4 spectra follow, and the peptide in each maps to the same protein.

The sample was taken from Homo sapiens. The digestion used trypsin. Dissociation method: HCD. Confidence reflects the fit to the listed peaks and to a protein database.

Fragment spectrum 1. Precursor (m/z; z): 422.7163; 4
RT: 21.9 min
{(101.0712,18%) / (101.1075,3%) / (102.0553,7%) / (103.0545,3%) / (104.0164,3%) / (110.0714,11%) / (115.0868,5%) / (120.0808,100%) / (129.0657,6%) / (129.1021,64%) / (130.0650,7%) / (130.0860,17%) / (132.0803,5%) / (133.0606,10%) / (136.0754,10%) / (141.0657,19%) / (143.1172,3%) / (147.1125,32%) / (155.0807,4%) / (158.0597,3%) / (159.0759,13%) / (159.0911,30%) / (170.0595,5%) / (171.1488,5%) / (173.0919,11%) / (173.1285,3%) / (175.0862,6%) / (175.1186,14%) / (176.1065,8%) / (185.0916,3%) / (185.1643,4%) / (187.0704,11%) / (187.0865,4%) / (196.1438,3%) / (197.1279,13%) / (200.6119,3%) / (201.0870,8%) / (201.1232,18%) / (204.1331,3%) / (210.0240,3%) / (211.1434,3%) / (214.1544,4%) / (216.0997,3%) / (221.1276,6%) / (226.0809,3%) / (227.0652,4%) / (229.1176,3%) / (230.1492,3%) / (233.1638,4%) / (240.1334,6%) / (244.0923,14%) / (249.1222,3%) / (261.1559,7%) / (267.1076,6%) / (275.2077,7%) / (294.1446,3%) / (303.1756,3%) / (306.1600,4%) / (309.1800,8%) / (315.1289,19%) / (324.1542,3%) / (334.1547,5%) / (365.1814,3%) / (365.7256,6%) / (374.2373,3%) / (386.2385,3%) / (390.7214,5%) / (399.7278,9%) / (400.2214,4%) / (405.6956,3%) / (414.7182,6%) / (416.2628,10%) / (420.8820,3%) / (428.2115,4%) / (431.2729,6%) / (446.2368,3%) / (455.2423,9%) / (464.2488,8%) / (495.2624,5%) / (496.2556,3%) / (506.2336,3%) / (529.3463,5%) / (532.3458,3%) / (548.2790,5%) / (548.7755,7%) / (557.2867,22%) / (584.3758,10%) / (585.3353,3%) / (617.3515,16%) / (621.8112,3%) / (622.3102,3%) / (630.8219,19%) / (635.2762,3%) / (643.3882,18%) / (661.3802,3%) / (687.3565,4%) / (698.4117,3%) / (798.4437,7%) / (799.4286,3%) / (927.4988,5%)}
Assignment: ADQIFWEHEKEKK
Probability correct: 99%
Ion assignments: [(120.0808, "immonium F"), (129.1021, "y1-H2O"), (147.1125, "y1"), (159.0911, "immonium W"), (557.2867, "y8²⁺"), (315.1289, "b3"), (630.8219, "y9²⁺"), (101.0712, "immonium Q"), (130.0860, "y1-NH3"), (244.0923, "internal DQ"), (159.0759, "a2"), (110.0714, "immonium H"), (187.0704, "b2"), (399.7278, "y6²⁺"), (455.2423, "y7-H2O²⁺"), (464.2488, "y7²⁺"), (275.2077, "y2"), (102.0553, "immonium E"), (798.4437, "y6"), (548.7755, "y8-NH3²⁺"), (267.1076, "internal EH"), (927.4988, "y7"), (548.2790, "y8-H2O²⁺"), (334.1547, "internal FW"), (390.7214, "y6-H2O²⁺"), (306.1600, "internal FW-CO"), (687.3565, "y10²⁺"), (400.2214, "a4"), (428.2115, "b4"), (532.3458, "y4"), (386.2385, "y3-H2O"), (420.8820, "y9³⁺"), (661.3802, "y5"), (622.3102, "y9-NH3²⁺"), (621.8112, "y9-H2O²⁺"), (101.1075, "immonium K")]

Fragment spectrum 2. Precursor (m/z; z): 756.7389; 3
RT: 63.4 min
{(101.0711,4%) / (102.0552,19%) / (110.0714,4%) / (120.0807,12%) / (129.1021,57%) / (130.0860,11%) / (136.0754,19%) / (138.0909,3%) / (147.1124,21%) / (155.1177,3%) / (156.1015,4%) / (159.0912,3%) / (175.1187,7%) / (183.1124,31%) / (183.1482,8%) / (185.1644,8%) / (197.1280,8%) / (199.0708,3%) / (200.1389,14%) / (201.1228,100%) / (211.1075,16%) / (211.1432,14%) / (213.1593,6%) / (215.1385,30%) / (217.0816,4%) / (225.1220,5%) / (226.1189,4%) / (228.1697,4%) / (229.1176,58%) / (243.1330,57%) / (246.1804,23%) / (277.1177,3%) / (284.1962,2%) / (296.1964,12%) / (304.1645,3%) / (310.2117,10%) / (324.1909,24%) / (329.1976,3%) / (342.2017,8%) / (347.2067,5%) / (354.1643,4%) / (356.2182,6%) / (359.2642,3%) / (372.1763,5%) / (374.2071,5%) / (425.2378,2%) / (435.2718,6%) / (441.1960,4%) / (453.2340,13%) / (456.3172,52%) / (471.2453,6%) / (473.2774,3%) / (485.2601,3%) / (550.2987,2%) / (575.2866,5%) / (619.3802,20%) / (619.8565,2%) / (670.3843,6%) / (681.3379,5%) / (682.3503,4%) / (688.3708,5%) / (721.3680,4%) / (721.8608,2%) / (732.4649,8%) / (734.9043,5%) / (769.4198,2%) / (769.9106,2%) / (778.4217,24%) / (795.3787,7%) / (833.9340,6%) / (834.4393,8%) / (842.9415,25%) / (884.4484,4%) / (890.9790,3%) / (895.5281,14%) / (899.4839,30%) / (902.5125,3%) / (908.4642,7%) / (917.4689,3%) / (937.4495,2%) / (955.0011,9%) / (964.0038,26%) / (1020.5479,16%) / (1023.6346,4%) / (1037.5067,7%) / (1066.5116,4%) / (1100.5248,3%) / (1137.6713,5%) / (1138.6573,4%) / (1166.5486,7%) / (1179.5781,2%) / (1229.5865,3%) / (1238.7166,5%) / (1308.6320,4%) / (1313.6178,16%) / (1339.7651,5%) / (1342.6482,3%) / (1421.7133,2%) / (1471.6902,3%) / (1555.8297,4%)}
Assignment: EVIELESETTNKYIYPLVK
Probability correct: 99%
Ion assignments: [(201.1228, "a2"), (229.1176, "b2"), (129.1021, "y1-H2O"), (243.1330, "internal IE"), (456.3172, "y4"), (215.1385, "internal IE-CO"), (899.4839, "y15²⁺"), (964.0038, "y16²⁺"), (842.9415, "y14²⁺"), (324.1909, "b3-H2O"), (778.4217, "y13²⁺"), (246.1804, "y2"), (147.1124, "y1"), (619.3802, "y5"), (102.0552, "a1"), (136.0754, "immonium Y"), (1020.5479, "y17²⁺"), (211.1075, "b2-H2O"), (211.1432, "internal PL"), (895.5281, "y7"), (453.2340, "b4-H2O"), (130.0860, "y1-NH3"), (310.2117, "internal PLV"), (955.0011, "y16-H2O²⁺"), (342.2017, "b3"), (732.4649, "y6"), (834.4393, "y14-H2O²⁺ isotope"), (183.1482, "internal PL-CO"), (185.1644, "internal VI-CO"), (833.9340, "y14-H2O²⁺"), (670.3843, "y11²⁺"), (471.2453, "b4"), (356.2182, "internal IEL"), (213.1593, "internal VI"), (225.1220, "internal IE-H2O"), (374.2071, "internal IYP"), (1339.7651, "y11"), (1238.7166, "y10"), (1137.6713, "y9"), (372.1763, "internal ELE"), (734.9043, "y12²⁺"), (217.0816, "internal ES"), (1555.8297, "y13"), (354.1643, "internal ELE-H2O"), (228.1697, "y2-H2O"), (199.0708, "internal ES-H2O"), (890.9790, "y15-NH3²⁺"), (485.2601, "internal IELE"), (359.2642, "y3"), (473.2774, "internal YPLV"), (769.9106, "y13-NH3²⁺"), (769.4198, "y13-H2O²⁺"), (619.8565, "y10²⁺")]

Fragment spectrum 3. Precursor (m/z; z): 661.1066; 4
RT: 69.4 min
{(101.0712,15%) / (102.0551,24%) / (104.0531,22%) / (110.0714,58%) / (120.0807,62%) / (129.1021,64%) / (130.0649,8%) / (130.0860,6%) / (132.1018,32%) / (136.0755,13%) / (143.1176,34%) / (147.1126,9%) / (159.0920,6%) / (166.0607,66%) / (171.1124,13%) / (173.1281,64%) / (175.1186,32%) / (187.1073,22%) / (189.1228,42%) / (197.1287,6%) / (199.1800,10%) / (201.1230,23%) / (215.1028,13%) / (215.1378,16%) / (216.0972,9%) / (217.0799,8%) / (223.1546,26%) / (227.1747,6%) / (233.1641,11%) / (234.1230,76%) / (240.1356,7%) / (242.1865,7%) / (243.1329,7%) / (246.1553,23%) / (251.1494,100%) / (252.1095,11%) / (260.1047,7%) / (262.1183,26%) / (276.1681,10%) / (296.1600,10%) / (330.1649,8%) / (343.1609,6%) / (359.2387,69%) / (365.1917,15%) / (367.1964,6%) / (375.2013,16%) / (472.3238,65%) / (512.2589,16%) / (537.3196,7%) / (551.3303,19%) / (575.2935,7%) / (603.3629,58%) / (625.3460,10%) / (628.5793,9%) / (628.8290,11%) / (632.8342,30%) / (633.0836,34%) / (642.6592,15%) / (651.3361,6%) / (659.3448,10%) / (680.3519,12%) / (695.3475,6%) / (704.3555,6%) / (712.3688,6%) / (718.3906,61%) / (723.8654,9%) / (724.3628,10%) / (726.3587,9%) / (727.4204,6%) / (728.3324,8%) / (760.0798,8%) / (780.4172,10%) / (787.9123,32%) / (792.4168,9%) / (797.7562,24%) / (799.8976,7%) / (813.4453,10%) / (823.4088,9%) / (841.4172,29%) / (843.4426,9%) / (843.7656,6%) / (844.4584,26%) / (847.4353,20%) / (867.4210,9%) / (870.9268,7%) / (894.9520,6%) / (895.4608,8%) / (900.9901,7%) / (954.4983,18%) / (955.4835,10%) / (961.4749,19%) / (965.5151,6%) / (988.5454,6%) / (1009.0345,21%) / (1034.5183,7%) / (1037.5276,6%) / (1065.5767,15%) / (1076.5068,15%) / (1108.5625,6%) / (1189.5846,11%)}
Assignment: IHNFLSELLKEKLDNEDMIIAR
Probability correct: 99%
Ion assignments: [(251.1494, "b2"), (234.1230, "internal NF-CO"), (359.2387, "y3"), (472.3238, "y4"), (173.1281, "internal LS-CO"), (120.0807, "immonium F"), (718.3906, "y6"), (110.0714, "immonium H"), (603.3629, "y5"), (633.0836, "y21⁴⁺ isotope"), (175.1186, "y1"), (787.9123, "y13²⁺"), (632.8342, "y21⁴⁺"), (841.4172, "b7"), (223.1546, "a2"), (262.1183, "internal NF"), (844.4584, "y14²⁺"), (102.0551, "immonium E"), (797.7562, "y20³⁺"), (201.1230, "internal LS"), (246.1553, "y2"), (104.0531, "immonium M"), (1009.0345, "y17²⁺"), (847.4353, "y7"), (961.4749, "y8"), (954.4983, "b8"), (512.2589, "b4"), (375.2013, "internal NFL"), (215.1378, "internal EL-CO"), (1076.5068, "y9"), (365.1917, "b3"), (1065.5767, "y18²⁺"), (680.3519, "b17³⁺"), (1189.5846, "y10"), (252.1095, "internal HN"), (724.3628, "y12²⁺ isotope"), (625.3460, "b5"), (199.1800, "internal LL-CO"), (659.3448, "y11²⁺"), (823.4088, "b7-H2O"), (843.4426, "y21³⁺"), (723.8654, "y12²⁺"), (330.1649, "internal LSE"), (217.0799, "internal SE"), (900.9901, "y15²⁺"), (242.1865, "internal LK"), (243.1329, "internal EL"), (227.1747, "internal LL"), (695.3475, "b6-NH3"), (965.5151, "y16²⁺"), (343.1609, "internal LDN")]

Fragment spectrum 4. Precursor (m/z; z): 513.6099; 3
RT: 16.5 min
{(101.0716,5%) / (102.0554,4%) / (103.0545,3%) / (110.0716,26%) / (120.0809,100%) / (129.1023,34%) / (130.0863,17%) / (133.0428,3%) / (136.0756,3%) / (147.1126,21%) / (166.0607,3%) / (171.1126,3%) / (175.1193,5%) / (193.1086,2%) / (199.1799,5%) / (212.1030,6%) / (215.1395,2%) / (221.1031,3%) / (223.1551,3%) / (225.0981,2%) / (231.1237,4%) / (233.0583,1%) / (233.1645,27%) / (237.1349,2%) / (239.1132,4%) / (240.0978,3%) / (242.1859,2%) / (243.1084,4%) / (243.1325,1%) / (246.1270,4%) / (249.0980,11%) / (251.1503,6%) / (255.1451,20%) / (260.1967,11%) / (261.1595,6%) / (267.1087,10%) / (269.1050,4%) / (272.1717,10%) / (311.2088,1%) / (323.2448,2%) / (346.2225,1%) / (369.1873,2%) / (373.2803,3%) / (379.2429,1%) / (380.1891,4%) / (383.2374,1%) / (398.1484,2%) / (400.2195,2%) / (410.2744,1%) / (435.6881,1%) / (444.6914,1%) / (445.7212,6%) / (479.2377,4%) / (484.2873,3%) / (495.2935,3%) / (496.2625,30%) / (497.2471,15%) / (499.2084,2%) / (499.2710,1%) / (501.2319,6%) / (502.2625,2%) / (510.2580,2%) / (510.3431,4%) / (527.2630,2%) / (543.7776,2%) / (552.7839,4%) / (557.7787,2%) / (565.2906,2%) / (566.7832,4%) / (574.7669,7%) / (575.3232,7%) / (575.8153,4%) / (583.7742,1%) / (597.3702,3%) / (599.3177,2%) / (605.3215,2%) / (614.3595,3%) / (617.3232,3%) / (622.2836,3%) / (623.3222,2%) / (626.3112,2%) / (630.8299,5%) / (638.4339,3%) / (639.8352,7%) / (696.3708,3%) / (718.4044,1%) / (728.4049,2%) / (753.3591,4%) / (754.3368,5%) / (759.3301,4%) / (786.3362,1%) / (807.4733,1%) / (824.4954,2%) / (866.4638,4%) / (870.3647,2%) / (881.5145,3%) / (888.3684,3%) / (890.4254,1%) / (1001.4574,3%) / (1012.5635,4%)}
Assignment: FLEHMQDKHIIK
Probability correct: 99%
Ion assignments: [(120.0809, "immonium F"), (129.1023, "y1-H2O"), (233.1645, "a2"), (110.0716, "immonium H"), (147.1126, "y1"), (130.0863, "y1-NH3"), (260.1967, "y2"), (249.0980, "internal EH-H2O"), (267.1087, "internal EH"), (639.8352, "y10²⁺"), (574.7669, "b9-H2O²⁺"), (251.1503, "internal HI"), (261.1595, "b2"), (630.8299, "y10-H2O²⁺"), (101.0716, "immonium Q"), (1012.5635, "y8"), (269.1050, "internal HM"), (102.0554, "immonium E"), (239.1132, "internal EH-CO"), (510.3431, "y4"), (373.2803, "y3"), (223.1551, "internal HI-CO"), (638.4339, "y5"), (696.3708, "y11²⁺"), (881.5145, "y7"), (527.2630, "b4"), (398.1484, "internal EHM"), (215.1395, "internal LE-CO"), (242.1859, "y2-H2O"), (243.1325, "internal LE"), (311.2088, "y5-NH3²⁺"), (583.7742, "b9²⁺"), (379.2429, "internal KHI")]

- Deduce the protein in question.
  Cilia- and flagella- associated protein 210 (CFAP210, Q0VFZ6).

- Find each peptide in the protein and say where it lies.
  FLEHMQDKHIIK (272-283), IHNFLSELLKEKLDNEDMIIAR (329-350), ADQIFWEHEKEKK (409-421), EVIELESETTNKYIYPLVK (477-495).

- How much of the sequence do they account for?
  The covered part amounts to 66 of 552 residues (12%).